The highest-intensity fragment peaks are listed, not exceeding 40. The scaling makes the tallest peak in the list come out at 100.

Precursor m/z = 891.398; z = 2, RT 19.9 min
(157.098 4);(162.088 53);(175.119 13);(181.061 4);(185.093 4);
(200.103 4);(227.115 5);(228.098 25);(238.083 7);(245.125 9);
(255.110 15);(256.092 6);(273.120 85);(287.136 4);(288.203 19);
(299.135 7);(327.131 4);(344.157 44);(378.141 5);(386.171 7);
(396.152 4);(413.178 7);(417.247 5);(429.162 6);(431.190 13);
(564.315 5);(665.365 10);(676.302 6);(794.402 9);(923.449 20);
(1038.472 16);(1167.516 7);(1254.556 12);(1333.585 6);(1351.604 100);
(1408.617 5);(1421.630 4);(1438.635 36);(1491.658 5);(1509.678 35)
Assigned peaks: 175.119 (y1 +R) | 288.203 (y2 +L) | 417.247 (y3 +E) | 564.315 (y4 +F) | 665.365 (y5 +T) | 794.402 (y6 +E) | 923.449 (y7 +E) | 1038.472 (y8 +D) | 1167.516 (y9 +E) | 1254.556 (y10 +S) | 1351.604 (y11 +P) | 676.302 (y11(2+)) | 1438.635 (y12 +S) | 1509.678 (y13 +A) | 273.120 (b2 +[+57.0215]-SQ) | 344.157 (b3 +A) | 431.190 (b4 +S) | 1333.585 (y11-18) | 1491.658 (y13-18) | 255.110 (b2-18) | 256.092 (b2-17) | 327.131 (b3-17) | 413.178 (b4-18) | 245.125 (a2) | 157.098 (int(SP-28)) | 185.093 (int(SP)) | 200.103 (int(QA)) | 287.136 (int(QAS)) | 429.162 (int(PSED))
Putative peptide: [+57.0215]-SQASPSEDEETFELR (likely)
Precursor neutral mass: 1780.781 Da

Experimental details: Organism: Homo sapiens. Sample details: strain: MHCC97H; material: cells; genotype: overexpression of Myc-tagged TNFAIP1; treatment: anti-Myc co-immunoprecipitation; extract: anti-Myc pull-down, in-gel tryptic digest. Digested with trypsin. The spectra come from Q Exactive HF-X, and fragmentation was by HCD.